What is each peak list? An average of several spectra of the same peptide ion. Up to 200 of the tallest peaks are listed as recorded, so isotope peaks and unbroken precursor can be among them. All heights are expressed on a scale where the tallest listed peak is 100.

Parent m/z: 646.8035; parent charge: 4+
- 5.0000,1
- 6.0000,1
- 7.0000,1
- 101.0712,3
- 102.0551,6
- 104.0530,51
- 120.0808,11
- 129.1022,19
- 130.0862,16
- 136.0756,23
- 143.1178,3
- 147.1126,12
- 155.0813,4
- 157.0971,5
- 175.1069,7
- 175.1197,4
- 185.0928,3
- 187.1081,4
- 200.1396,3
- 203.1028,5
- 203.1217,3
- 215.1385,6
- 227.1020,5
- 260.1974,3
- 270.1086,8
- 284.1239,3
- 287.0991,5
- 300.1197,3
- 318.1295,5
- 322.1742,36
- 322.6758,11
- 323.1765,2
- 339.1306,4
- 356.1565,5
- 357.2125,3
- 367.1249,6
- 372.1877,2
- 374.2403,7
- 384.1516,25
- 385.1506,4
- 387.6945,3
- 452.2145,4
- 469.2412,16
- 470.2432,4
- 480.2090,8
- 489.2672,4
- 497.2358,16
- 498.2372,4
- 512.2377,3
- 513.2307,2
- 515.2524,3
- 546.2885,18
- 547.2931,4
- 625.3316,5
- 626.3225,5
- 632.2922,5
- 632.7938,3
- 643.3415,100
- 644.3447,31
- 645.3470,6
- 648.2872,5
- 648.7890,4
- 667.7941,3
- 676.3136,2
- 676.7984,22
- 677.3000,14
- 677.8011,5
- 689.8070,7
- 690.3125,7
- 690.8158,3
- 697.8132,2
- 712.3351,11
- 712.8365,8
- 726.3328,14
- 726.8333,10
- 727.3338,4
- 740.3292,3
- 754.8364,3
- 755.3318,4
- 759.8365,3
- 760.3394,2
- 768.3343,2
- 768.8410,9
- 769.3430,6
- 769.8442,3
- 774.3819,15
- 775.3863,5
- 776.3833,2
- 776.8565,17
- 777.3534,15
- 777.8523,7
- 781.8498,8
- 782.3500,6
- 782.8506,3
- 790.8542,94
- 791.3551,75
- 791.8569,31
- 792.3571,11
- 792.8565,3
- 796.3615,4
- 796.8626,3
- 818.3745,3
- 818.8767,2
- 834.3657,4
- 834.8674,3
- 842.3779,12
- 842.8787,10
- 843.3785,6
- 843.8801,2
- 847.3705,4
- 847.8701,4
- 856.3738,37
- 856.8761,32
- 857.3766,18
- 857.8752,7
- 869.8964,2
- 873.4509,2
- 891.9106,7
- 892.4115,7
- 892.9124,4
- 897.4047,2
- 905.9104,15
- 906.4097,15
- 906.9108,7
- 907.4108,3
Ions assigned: 147.1126 [y1 +K], 260.1974 [y2 +I], 374.2403 [y3 +N], 489.2672 [y4 +D], 546.2885 [y5 +G], 643.3415 [y6 +P], 322.1742 [y6^2], 774.3819 [y7 +M], 387.6945 [y7^2], 873.4509 [y8 +V], 203.1028 [b2 +TT], 318.1295 [b3 +D], 676.3136 [b7], 129.1022 [y1-H2O], 130.0862 [y1-NH3], 357.2125 [y3-NH3], 625.3316 [y6-H2O], 185.0928 [b2-H2O], 300.1197 [b3-H2O], 175.1069 [a2], 270.1086 [int PGD], 284.1239 [int PEG], 287.0991 [int GDN], 384.1516 [int PGDN], 497.2358 [int PGDNI], 512.2377 [int PEGVE], 102.0551 [Imm-E], 104.0530 [Imm-M], 322.6758 [y6^2 iso1], 323.1765 [y6^2 iso2], 385.1506 [int PGDN iso1], 498.2372 [int PGDNI iso1], 547.2931 [y5 iso1], 644.3447 [y6 iso1], 645.3470 [y6 iso2], 775.3863 [y7 iso1], 776.3833 [y7 iso2]
Putative IDs:
1. TTDVTGTIELPEGVEMVMPGDNIK with a potassium ion in place of a proton (+37.956 Da) (unlocalised) (fairly confident, 90%)

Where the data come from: Sampled organism(s): Escherichia coli. The spectra were recorded with HCD fragmentation.